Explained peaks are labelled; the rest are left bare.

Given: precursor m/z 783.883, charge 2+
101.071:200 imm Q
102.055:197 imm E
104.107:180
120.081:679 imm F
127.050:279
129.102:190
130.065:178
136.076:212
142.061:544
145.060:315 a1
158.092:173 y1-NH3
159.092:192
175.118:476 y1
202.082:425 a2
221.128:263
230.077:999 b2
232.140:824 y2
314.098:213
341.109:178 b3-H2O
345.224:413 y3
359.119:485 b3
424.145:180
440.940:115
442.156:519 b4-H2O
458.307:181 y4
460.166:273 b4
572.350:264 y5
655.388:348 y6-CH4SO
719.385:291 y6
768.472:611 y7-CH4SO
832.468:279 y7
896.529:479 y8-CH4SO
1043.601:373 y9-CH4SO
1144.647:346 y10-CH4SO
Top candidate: (cam)-DGETFQLM(ox)NLLGR
P(correct): 0.70
Other contenders: none in contention

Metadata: The sample material stems from Rattus norvegicus. Experimental condition: method: nanoLC-MS/MS, data-dependent acquisition, label-free. Protein digestion was performed with trypsin.